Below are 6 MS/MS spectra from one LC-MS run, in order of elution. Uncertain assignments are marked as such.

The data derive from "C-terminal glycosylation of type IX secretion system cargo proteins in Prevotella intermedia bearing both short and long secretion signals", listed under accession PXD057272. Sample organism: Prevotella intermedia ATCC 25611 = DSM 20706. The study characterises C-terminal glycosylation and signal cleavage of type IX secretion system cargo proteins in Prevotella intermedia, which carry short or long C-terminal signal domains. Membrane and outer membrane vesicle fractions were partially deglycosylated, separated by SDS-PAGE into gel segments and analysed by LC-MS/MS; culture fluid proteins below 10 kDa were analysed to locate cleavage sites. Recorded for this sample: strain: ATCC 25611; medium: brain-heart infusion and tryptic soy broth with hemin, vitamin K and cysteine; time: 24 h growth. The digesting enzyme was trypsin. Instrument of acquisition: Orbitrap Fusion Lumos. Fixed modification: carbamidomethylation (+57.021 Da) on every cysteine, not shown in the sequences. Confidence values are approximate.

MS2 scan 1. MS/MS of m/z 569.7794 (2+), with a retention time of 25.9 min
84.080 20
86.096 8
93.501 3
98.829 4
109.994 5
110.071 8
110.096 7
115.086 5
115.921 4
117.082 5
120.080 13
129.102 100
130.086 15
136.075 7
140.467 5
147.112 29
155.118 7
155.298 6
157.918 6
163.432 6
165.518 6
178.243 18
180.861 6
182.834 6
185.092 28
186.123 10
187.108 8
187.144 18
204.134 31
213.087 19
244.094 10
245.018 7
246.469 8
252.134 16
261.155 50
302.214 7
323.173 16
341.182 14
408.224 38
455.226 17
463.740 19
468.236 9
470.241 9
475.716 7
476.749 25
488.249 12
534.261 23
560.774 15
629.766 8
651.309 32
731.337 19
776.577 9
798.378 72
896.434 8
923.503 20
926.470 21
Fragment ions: 147.112 [y1]; 204.134 [y2]; 261.155 [y3]; 408.224 [y4]; 651.309 [y6]; 798.378 [y7]; 926.470 [y8]; 463.740 [y8^2]; 213.087 [b2]; 341.182 [b3]; 488.249 [b4]; 731.337 [b6]; 129.102 [y1-H2O]; 130.086 [y1-NH3]; 186.123 [y2-H2O]; 187.108 [y2-NH3]; 455.226 [y8-NH3^2]; 323.173 [b3-H2O]; 470.241 [b4-H2O]; 185.092 [a2]; 560.774 [precursor-H2O^2]; 244.094 [int. NE]; 84.080 [imm(K-NH3)]; 120.080 [imm(F)]
Plausible peptides: {"[Delta:H(2)C(2)]-ADKFNEFGGK": "85%"}
Monoisotopic mass: 1137.5455 Da
Bond coverage: 7 of 9
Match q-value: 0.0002

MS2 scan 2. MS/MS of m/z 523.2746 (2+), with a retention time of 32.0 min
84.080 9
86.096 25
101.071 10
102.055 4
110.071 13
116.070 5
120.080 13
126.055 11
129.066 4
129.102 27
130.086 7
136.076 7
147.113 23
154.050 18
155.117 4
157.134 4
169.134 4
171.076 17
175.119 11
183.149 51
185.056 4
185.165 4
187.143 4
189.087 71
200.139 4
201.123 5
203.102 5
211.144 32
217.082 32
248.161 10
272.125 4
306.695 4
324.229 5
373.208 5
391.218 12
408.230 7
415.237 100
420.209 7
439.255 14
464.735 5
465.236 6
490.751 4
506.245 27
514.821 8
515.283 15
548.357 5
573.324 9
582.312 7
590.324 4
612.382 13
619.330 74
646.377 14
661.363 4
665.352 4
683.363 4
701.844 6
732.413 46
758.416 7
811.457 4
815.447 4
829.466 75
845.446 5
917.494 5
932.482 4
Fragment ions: 147.113 [y1]; 248.161 [y2]; 391.218 [y3]; 506.245 [y4]; 619.330 [y5]; 732.413 [y6]; 829.466 [y7]; 415.237 [y7^2]; 217.082 [b2]; 129.102 [y1-H2O]; 130.086 [y1-NH3]; 373.208 [y3-H2O]; 811.457 [y7-H2O]; 189.087 [a2]; 183.149 [int. PL-CO]; 211.144 [int. PL]; 324.229 [int. PLL]; 439.255 [int. PLLD]; 582.312 [int. PLLDE[Methyl]]; 683.363 [int. PLLDE[Methyl]T]; 84.080 [imm(K-NH3)]; 86.096 [imm(L/I)]; 102.055 [imm(E)]
Plausible peptides: {"SEPLLDE[Methyl]TK": "90%"}
Monoisotopic mass: 1044.5339 Da
Bond coverage: 7 of 8
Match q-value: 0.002

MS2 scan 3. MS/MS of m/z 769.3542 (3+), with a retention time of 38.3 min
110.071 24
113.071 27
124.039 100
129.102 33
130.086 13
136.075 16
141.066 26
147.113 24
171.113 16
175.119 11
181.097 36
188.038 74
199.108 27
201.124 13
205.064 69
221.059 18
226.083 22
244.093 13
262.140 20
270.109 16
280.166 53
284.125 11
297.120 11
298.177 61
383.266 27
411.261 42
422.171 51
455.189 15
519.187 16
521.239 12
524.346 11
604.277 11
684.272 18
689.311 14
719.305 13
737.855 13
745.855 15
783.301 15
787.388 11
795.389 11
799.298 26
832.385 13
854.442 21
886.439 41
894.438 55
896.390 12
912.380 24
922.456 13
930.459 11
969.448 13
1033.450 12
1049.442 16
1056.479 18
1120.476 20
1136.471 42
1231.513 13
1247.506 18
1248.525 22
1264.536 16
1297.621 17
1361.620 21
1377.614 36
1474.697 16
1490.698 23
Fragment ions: 147.113 [y1]; 262.140 [y2]; 422.171 [y3]; 521.239 [y4]; 684.272 [y5]; 799.298 [y6]; 912.380 [y7]; 1049.442 [y8]; 1136.471 [y9]; 1264.536 [y10]; 1377.614 [y11]; 689.311 [y11^2]; 1490.698 [y12]; 745.855 [y12^2]; 795.389 [y13^2]; 894.438 [y15^2]; 205.064 [b2]; 519.187 [b5]; 129.102 [y1-H2O]; 130.086 [y1-NH3]; 1247.506 [y10-NH3]; 141.066 [b2-CH4SO]; 270.109 [b3-CH4SO]; 455.189 [b5-CH4SO]; 280.166 [int. PTV-H2O]; 298.177 [int. PTV]; 411.261 [int. PTVI]; 524.346 [int. PTVIL]; 110.071 [imm(H)]
Plausible peptides: {"GM[Oxidation]ENAPTVILQSHIDM[Dioxidation]VCDK": "90%"}
Monoisotopic mass: 2305.0389 Da
Bond coverage: 15 of 19
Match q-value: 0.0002

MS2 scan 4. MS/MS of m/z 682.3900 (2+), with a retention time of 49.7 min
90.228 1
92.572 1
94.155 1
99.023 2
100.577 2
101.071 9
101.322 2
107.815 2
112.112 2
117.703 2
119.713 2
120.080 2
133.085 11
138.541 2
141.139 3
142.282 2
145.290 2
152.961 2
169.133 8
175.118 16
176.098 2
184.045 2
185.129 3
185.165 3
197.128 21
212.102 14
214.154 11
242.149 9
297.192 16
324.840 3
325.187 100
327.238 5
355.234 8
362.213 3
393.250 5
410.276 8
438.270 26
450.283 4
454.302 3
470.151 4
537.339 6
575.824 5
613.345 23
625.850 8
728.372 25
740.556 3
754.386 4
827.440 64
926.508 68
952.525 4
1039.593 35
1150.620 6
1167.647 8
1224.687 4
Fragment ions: 175.118 [y1]; 450.283 [y3]; 613.345 [y4]; 728.372 [y5]; 827.440 [y6]; 926.508 [y7]; 1039.593 [y8]; 1167.647 [y9]; 197.128 [b2]; 325.187 [b3]; 438.270 [b4]; 537.339 [b5]; 1150.620 [y9-NH3]; 112.112 [a1]; 169.133 [a2]; 297.192 [a3]; 410.276 [a4]; 214.154 [int. QL-CO]; 242.149 [int. QL]; 101.071 [imm(Q)]; 120.080 [imm(F)]
Plausible peptides: {"[Delta:H(2)C(2)]-IGQLVVDYFKR": "85%"}
Monoisotopic mass: 1362.7660 Da
Bond coverage: 8 of 10
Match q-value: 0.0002

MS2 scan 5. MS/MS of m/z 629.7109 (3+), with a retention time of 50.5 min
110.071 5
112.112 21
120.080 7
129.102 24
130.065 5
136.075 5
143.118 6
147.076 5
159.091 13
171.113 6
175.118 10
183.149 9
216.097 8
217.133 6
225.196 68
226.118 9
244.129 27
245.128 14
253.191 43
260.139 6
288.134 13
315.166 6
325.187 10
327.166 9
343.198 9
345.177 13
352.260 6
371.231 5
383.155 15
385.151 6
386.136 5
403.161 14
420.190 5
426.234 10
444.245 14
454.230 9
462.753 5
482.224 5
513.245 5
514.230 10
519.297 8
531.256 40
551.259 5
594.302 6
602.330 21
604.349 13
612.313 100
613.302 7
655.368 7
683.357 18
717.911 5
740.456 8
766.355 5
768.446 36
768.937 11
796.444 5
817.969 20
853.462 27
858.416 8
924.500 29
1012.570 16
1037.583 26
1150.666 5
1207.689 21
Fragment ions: 175.118 [y1]; 683.357 [y6]; 796.444 [y7]; 853.462 [y8]; 924.500 [y9]; 462.753 [y9^2]; 1037.583 [y10]; 519.297 [y10^2]; 1150.666 [y11]; 1207.689 [y12]; 604.349 [y12^2]; 717.911 [y14^2]; 817.969 [y16^2]; 253.191 [b2]; 352.260 [b3]; 112.112 [a1]; 225.196 [a2]; 143.118 [int. IG-CO]; 171.113 [int. IG]; 216.097 [int. TN]; 315.166 [int. VTN]; 110.071 [imm(H)]
Plausible peptides: {"[Delta:H(2)C(2)]-LLVTNIGILAGIGHEGKR": "80%"}

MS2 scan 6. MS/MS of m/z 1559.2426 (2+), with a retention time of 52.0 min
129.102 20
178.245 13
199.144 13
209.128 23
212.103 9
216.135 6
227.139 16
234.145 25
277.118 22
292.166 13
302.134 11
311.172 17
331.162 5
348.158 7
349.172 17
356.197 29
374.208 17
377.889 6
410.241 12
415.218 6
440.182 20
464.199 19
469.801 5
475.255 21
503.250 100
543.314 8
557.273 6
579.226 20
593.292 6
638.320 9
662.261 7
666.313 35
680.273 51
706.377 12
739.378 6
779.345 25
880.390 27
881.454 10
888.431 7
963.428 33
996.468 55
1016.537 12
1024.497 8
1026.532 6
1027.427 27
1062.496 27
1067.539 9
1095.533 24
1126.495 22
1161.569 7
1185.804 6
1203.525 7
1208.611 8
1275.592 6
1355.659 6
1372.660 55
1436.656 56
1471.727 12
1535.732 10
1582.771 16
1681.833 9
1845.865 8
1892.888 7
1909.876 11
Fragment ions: 234.145 [y2]; 349.172 [y3]; 464.199 [y4]; 579.226 [y5]; 680.273 [y6]; 779.345 [y7]; 880.390 [y8]; 1027.427 [y9]; 1126.495 [y10]; 1436.656 [y13]; 1535.732 [y14]; 1909.876 [y18]; 227.139 [b2]; 374.208 [b3]; 503.250 [b4]; 666.313 [b5]; 996.468 [b8]; 1095.533 [b9]; 1208.611 [b10]; 1582.771 [b14]; 1681.833 [b15]; 129.102 [y1-H2O]; 216.135 [y2-H2O]; 331.162 [y3-H2O]; 662.261 [y6-H2O]; 963.428 [y9-CH4SO]; 1062.496 [y10-CH4SO]; 1372.660 [y13-CH4SO]; 1471.727 [y14-CH4SO]; 1845.865 [y18-CH4SO]; 209.128 [b2-H2O]; 356.197 [b3-H2O]; 1161.569 [b21-NH3^2]; 199.144 [a2]; 475.255 [a4]; 638.320 [a5]; 1067.539 [a9]; 212.103 [int. PN]; 277.118 [int. FE]; 292.166 [int. YK]; 302.134 [int. SDV]; 311.172 [int. VPN]; 348.158 [int. VM[Oxidation]T]; 410.241 [int. VPNV]; 415.218 [int. SDVL]; 440.182 [int. FEY]; 557.273 [int. PNVVM[Oxidation]]
Plausible peptides: {"[Delta:H(2)C(2)]-VTFEYKSDVLGTTDVPNVVM[Oxidation]TVTDDDSK": "90%"}
Monoisotopic mass: 3116.4747 Da
Bond coverage: 18 of 27
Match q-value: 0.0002